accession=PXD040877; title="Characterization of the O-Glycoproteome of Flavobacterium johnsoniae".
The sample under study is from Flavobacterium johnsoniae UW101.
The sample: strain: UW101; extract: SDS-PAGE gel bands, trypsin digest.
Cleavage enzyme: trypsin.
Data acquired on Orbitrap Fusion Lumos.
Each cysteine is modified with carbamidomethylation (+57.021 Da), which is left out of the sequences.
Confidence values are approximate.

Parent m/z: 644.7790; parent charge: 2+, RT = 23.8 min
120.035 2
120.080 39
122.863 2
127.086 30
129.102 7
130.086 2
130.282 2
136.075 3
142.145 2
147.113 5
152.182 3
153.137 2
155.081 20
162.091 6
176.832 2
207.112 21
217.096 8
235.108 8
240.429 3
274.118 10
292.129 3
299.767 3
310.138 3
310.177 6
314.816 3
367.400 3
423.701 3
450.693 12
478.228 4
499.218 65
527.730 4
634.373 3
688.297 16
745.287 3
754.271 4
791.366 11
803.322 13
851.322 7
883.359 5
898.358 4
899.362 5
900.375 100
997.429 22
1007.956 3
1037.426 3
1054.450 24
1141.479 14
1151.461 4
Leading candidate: FSGPPDSM(+31.99)QYK
Chance of being right: 0.85
Alternative assignments: another sequence or form (0.15)
Modified residues: dioxidation on M8
Formula: C56H81N13O20S
Error: -0.5 ppm
Intensity explained: 85%
Protein match: Uncharacterized protein (Fjoh_2059, A5FI83)
Residues: 857-867
Neutral mass: 1287.543 Da
Order taken from the database: D6-S7
Explained peaks:
F immonium	120.080
internal GP-CO	127.086
y1-H2O	129.102
y1-NH3	130.086
Y immonium	136.075
y1	147.113
internal GP	155.081
a2	207.112
b2-H2O	217.096
b2	235.108
b3-H2O	274.118
b3	292.129
internal PPD	310.138
y2	310.177
y7++	450.693
y8++	499.218
y9++	527.730
b7	688.297
internal PDSM(+31.99)QY	754.271
y6	803.322
b8	851.322
y7	900.375
y8	997.429
y9-NH3	1037.426
y9	1054.450
y10	1141.479